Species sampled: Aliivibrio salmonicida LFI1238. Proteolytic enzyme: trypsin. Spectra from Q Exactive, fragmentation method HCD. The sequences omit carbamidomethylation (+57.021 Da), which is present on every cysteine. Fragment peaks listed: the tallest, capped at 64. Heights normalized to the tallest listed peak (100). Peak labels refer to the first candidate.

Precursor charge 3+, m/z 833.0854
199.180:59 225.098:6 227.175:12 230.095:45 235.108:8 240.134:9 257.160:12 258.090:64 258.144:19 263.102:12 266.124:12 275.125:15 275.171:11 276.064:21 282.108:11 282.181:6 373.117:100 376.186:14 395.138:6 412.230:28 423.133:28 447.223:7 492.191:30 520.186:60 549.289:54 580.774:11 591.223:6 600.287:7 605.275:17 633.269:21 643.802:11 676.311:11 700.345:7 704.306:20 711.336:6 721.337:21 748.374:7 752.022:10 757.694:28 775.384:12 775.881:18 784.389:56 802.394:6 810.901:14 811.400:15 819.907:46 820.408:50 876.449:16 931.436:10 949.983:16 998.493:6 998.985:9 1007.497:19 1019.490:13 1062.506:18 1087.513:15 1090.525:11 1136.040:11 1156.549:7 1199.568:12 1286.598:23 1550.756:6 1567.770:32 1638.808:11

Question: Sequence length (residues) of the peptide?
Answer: It contains 22 residues.

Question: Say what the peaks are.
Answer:
y2 +QK 275.171
y3 +H 412.230
y4 +H 549.289
y6 +GD 721.337
y7 +V 820.408
y9 +NQ 1062.506
y10 +H 1199.568
y10^2+ 600.287
y11 +S 1286.598
y11^2+ 643.802
y12^2+ +I 700.345
y14 +PA 1567.770
y14^2+ 784.389
y15 +A 1638.808
y15^2+ 819.907
y16^2+ +I 876.449
y17^2+ +F 949.983
y18^2+ +D 1007.497
y19^2+ +C 1087.513
y20^2+ +P 1136.040
y20^3+ 757.694
b2 +LI 227.175
y2-H2O 257.160
y2-NH3 258.144
y6-NH3 704.306
y7-H2O 802.394
y8-NH3 931.436
y14-NH3 1550.756
y14-NH3^2+ 775.881
y15-H2O^2+ 810.901
y15-NH3^2+ 811.400
y18-H2O^2+ 998.493
y18-NH3^2+ 998.985
a2 199.180
internal SH 225.098
internal PC-CO 230.095
internal DF-CO 235.108
internal APA 240.134
internal PC 258.090
internal DF 263.102
internal HQ 266.124
internal HH 275.125
internal CD 276.064
internal IAP 282.181
internal PCD 373.117
internal DFI 376.186
internal CDF 423.133
internal DFIA 447.223
internal PCDF 520.186
internal PCDFI 633.269

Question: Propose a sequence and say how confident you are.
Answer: LIPCDFIAPAISHNQVGDHHQK 99%